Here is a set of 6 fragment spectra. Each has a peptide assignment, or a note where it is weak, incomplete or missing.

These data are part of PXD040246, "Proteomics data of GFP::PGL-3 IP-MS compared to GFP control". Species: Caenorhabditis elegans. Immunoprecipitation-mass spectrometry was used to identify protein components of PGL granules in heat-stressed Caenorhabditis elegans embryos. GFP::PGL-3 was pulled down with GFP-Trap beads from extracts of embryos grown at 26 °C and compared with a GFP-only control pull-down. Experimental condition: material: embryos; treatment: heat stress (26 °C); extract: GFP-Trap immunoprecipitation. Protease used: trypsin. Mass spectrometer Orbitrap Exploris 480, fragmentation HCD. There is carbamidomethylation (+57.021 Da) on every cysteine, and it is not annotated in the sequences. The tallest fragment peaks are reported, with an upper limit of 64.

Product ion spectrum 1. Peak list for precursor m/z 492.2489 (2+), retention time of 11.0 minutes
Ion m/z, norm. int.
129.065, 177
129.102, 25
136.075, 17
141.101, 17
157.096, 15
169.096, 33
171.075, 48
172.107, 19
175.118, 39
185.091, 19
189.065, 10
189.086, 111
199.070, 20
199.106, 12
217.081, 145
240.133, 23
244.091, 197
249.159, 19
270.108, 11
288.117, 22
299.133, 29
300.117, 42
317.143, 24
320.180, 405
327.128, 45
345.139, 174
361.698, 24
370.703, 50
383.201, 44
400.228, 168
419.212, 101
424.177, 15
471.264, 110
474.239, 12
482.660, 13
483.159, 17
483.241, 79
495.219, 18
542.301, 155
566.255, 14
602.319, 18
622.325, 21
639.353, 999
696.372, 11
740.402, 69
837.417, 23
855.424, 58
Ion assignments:
- y6, 639.353
- y6++, 320.180
- b3, 244.091
- b2, 129.065
- b4, 345.139
- y3, 400.228
- y5, 542.301
- int. DT, 217.081
- int. DT-CO, 189.086
- y4, 471.264
- y8-H2O++, 419.212
- parent-H2O++, 483.241
- y7, 740.402
- y8, 855.424
- y7++, 370.703
- b4-H2O, 327.128
- y3-NH3, 383.201
- y1, 175.118
- int. PA, 169.096
- a4, 317.143
- y7-H2O++, 361.698
- y8-H2O, 837.417
- int. PAA, 240.133
- int. ADT, 288.117
- y6-NH3, 622.325
- int. DT-H2O, 199.070
- b6-H2O, 495.219
- int. PA-CO, 141.101
- b5-H2O, 424.177
- b7-H2O, 566.255
- int. TP, 199.106
- int. ADT-H2O, 270.108
What it could be:
1. GADTPAAPQR [0.99]
Modifications: none; Share of listed intensity explained: 92%

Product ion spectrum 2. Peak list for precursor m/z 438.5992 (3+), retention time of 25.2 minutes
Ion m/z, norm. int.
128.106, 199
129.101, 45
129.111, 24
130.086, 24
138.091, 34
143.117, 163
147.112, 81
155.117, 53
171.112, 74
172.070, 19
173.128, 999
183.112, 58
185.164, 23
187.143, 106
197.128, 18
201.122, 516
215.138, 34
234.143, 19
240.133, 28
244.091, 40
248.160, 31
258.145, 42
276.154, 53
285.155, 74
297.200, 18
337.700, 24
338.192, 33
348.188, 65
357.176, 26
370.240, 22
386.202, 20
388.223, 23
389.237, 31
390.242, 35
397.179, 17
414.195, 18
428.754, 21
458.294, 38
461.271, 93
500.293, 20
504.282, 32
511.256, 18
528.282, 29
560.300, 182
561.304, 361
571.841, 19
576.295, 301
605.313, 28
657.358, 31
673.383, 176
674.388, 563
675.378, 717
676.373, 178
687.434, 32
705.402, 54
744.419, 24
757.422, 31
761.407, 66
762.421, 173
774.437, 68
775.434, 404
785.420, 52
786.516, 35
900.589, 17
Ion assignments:
- a2, 143.117
- y1, 147.112
- b3, 285.155
- b2, 171.112
- y1-H2O, 129.101
- y4, 458.294
- y7, 786.516
- y6, 687.434
- y2, 248.160
- y1-NH3, 130.086
- a4, 386.202
- y10++, 571.841
- b4, 414.195
What it could be:
1. AVNEIVTKPLTK via the M+1 peak [0.80]
2. another sequence or form [0.20]

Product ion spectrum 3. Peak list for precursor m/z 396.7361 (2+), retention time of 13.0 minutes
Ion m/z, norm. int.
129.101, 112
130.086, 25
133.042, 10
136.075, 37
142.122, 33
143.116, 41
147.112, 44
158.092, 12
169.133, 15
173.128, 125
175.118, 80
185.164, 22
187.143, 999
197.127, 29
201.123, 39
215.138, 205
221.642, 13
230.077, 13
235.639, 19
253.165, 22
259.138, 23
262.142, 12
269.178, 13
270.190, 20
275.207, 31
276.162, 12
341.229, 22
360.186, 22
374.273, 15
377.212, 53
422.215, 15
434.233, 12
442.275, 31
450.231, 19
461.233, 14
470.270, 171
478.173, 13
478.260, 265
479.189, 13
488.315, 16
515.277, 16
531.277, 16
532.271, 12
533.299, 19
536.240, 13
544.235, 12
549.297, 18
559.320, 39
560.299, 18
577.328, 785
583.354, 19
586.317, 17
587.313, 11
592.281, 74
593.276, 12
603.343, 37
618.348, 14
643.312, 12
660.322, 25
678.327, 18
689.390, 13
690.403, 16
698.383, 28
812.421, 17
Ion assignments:
- a2, 187.143
- y5, 577.328
- y4, 478.260
- b2, 215.138
- int. VT-CO, 173.128
- y1, 175.118
- y3, 377.212
- int. VT, 201.123
- y5-H2O, 559.320
- b2-H2O, 197.127
- y2-NH3, 259.138
- y3-NH3, 360.186
- y5-NH3, 560.299
- y4-NH3, 461.233
- y1-NH3, 158.092
- y2, 276.162
What it could be:
1. TIVTTTR via the M+1 peak [0.99]
Modifications: none; Share of listed intensity explained: 69%

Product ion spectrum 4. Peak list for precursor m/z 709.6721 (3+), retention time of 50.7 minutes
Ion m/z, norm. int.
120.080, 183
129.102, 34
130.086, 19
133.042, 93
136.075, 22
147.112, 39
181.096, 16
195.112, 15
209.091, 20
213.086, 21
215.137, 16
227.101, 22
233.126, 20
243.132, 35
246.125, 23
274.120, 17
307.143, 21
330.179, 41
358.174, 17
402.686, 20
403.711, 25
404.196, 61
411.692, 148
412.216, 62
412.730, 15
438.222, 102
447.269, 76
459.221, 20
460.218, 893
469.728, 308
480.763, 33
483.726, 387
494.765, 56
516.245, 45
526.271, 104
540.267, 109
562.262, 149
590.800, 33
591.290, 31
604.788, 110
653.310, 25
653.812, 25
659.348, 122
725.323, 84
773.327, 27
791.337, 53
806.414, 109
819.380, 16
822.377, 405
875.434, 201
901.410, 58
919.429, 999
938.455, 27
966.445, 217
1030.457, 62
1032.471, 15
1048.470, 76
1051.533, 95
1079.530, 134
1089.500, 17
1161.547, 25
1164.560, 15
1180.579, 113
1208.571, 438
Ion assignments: nothing assigned
What it could be: no reliable match

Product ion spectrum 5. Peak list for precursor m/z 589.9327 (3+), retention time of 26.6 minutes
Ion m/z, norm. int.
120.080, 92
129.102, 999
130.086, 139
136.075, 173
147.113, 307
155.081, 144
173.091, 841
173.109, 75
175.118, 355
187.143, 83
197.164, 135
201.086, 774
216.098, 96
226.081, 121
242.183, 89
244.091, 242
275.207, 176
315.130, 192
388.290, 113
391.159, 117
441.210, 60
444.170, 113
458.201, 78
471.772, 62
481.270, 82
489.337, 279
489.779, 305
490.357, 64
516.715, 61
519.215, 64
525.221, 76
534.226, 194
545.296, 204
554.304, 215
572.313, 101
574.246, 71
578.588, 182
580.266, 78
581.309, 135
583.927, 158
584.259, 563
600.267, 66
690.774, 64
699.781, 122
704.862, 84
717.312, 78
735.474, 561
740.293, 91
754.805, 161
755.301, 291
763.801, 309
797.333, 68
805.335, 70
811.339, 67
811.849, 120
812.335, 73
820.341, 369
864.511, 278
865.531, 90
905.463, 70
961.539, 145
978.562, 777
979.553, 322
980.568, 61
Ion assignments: nothing assigned
What it could be: unidentified

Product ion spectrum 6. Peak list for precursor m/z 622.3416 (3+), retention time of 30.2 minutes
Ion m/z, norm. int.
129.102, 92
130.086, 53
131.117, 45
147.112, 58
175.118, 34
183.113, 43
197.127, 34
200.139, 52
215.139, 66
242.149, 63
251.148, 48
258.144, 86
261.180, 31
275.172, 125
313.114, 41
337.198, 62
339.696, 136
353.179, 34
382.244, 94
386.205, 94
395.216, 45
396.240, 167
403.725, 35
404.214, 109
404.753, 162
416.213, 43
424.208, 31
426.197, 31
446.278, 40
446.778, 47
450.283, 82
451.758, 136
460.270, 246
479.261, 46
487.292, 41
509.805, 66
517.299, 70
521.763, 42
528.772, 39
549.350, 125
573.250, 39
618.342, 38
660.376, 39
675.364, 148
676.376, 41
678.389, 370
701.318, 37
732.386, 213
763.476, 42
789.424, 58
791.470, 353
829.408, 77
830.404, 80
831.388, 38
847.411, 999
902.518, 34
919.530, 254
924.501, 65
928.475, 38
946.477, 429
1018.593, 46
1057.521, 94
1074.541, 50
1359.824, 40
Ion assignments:
- y8, 847.411
- y9, 946.477
- b6, 678.389
- b7, 791.470
- b8, 919.530
- b8++, 460.270
- y7, 732.386
- b7++, 396.240
- y6, 675.364
- b6++, 339.696
- b8-NH3++, 451.758
- b5, 549.350
- y2, 275.172
- y3, 404.214
- y3-H2O, 386.205
- y10-NH3, 1057.521
- y1-H2O, 129.102
- y2-NH3, 258.144
- b4, 450.283
- y8-NH3, 830.404
- y8-H2O, 829.408
- y4, 517.299
- b9++, 509.805
- int. TI, 215.139
- int. IQ, 242.149
- b3, 337.198
- y1, 147.112
- y1-NH3, 130.086
- b2, 200.139
- y10, 1074.541
- int. HL, 251.148
- int. HLVE, 479.261
- b9, 1018.593
- b2-NH3, 183.113
- a7, 763.476
- b6-H2O, 660.376
- y10-H2O++, 528.772
- y9-H2O, 928.475
- y5, 618.342
- int. TI-H2O, 197.127
- b8-NH3, 902.518
- y8++, 424.208
What it could be:
1. KAHLVEIQVN[+0.9840]GGTIEQK [0.99]
Modifications: deamidation on N10; Share of listed intensity explained: 83%